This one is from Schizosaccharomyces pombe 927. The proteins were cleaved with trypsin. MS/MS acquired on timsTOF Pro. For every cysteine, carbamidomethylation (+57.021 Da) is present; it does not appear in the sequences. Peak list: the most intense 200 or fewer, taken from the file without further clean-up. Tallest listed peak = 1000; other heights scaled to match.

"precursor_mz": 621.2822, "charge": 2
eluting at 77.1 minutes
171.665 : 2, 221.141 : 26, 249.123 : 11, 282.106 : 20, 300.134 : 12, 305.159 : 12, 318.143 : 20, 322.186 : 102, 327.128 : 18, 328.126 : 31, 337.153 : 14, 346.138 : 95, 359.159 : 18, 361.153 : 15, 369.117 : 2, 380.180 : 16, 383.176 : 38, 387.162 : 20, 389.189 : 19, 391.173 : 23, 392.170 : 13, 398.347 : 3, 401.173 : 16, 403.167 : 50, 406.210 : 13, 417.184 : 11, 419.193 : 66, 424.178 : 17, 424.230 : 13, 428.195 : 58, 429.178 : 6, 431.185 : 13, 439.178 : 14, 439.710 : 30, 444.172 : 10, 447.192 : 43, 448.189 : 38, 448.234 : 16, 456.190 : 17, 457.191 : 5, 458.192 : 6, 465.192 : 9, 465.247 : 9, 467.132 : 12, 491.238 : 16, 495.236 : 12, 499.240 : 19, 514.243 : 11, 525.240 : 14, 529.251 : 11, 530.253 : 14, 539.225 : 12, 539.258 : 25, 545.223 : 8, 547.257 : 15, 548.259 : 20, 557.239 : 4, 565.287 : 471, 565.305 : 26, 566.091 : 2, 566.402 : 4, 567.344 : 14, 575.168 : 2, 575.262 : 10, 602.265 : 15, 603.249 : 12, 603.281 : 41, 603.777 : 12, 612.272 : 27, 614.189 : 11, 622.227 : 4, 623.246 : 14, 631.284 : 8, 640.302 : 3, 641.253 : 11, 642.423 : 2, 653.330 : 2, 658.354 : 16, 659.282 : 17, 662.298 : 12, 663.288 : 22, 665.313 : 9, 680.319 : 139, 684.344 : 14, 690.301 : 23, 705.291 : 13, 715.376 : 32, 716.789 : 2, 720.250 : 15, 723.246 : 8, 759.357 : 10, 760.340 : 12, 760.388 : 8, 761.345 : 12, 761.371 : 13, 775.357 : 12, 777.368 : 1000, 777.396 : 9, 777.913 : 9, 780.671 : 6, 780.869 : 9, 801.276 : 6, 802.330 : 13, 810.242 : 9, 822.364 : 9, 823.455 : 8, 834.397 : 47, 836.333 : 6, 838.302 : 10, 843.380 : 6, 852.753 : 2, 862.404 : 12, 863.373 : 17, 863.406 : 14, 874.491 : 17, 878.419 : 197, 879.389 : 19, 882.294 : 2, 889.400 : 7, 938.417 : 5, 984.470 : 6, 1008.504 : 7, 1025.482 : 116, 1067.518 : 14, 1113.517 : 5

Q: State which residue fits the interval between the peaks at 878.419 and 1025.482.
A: gap=147.063; residue=phenylalanine (F); residue mass=147.068

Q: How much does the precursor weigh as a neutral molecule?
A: Computed: 1240.550 Da. Method: (m/z − 1.00728) × 2.

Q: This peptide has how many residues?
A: 10 amino acid residues.

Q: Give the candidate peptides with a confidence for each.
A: ESFTPDGWFR
Assignment confidence: 0.99
Other contenders: none

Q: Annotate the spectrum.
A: 322.186 = y2, 565.287 = y4, 680.319 = y5, 777.368 = y6, 389.189 = y6²⁺, 878.419 = y7, 439.710 = y7²⁺, 1025.482 = y8, 465.192 = b4, 305.159 = y2-NH3, 491.238 = y3-NH3, 548.259 = y4-NH3, 662.298 = y5-H2O, 663.288 = y5-NH3, 759.357 = y6-H2O, 760.340 = y6-NH3, 380.180 = y6-H2O²⁺, 346.138 = b3-H2O, 447.192 = b4-H2O, 612.272 = p-H2O²⁺, 249.123 = internal-FT, 391.173 = internal-GWF, 456.190 = internal-PDGW, 457.191 = internal-PDGW 13C

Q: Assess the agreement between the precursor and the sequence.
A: Theory gives m/z 621.2829; the error is then -1.2 ppm.

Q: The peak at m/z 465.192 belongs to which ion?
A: The annotation at m/z 465.192 is b4, which stands for the first 4 residues (ESFT), charge 1+.

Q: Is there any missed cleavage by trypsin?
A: None.

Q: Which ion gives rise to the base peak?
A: m/z 777.368 represents y6, namely the last 6 residues (PDGWFR), charge 1+.